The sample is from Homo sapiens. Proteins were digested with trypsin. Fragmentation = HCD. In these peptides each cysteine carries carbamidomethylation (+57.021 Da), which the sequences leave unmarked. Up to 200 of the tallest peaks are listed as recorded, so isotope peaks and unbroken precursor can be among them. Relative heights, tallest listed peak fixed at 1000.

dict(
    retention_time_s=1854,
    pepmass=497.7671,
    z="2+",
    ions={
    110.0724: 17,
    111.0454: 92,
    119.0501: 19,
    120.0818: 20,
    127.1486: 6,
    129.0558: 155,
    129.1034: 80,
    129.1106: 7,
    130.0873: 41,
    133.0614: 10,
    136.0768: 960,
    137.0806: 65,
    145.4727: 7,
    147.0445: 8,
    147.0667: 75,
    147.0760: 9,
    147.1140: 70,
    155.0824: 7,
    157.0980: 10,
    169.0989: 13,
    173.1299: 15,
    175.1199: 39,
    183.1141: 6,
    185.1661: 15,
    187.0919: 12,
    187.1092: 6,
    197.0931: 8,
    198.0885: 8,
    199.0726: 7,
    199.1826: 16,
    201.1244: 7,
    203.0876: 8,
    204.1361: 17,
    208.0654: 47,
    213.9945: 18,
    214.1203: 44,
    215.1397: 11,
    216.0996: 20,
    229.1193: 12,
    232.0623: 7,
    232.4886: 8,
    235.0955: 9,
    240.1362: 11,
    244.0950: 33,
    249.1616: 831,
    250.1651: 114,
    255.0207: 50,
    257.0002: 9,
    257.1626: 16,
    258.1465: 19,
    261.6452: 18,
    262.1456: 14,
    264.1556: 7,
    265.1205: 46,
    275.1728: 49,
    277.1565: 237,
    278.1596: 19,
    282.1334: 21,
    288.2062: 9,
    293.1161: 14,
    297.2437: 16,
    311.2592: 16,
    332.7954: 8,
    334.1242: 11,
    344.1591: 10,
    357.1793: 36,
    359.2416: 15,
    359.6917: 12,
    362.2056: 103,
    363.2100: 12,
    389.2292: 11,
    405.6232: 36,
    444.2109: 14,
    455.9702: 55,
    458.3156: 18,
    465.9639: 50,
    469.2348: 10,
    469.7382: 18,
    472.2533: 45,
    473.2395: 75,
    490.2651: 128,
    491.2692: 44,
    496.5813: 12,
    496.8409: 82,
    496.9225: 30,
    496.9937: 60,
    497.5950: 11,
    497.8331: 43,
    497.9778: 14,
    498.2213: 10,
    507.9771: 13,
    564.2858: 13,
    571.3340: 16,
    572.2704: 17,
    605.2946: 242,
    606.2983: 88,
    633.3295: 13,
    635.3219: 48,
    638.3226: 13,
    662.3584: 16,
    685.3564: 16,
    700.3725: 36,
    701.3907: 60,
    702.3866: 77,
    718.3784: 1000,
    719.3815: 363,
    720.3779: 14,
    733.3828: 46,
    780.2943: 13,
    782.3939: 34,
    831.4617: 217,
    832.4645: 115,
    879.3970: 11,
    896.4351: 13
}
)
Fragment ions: y1 (147.1140), y2 (275.1728), y3 (362.2056), y4 (490.2651), y5 (605.2946), y6 (718.3784), y6++ (359.6917), y7 (831.4617), b2 (277.1565), b5 (633.3295), y1-H2O (129.1034), y1-NH3 (130.0873), y2-H2O (257.1626), y2-NH3 (258.1465), y4-H2O (472.2533), y4-NH3 (473.2395), y6-H2O (700.3725), a2 (249.1616), internal-QS-H2O (198.0885), internal-LD-CO (201.1244), internal-QS (216.0996), internal-LD (229.1193), internal-DQ (244.0950), internal-QSQ (344.1591), internal-LDQ (357.1793), internal-LDQS (444.2109), immonium Y (136.0768), immonium Y M+1 (137.0806), a2 M+1 (250.1651), b2 M+1 (278.1596), y3 M+1 (363.2100), y4 M+1 (491.2692), y5 M+1 (606.2983), y6 M+1 (719.3815), y7 M+1 (832.4645)
Suggested sequence: YLLDQSQK, firm
PTMs: none
Chemical formula: C44H71N11O15
Theoretical neutral mass: 993.5131 Da
Intensity explained: 73%
Cleavages seen: 7 of 7
Protein's organism: Homo sapiens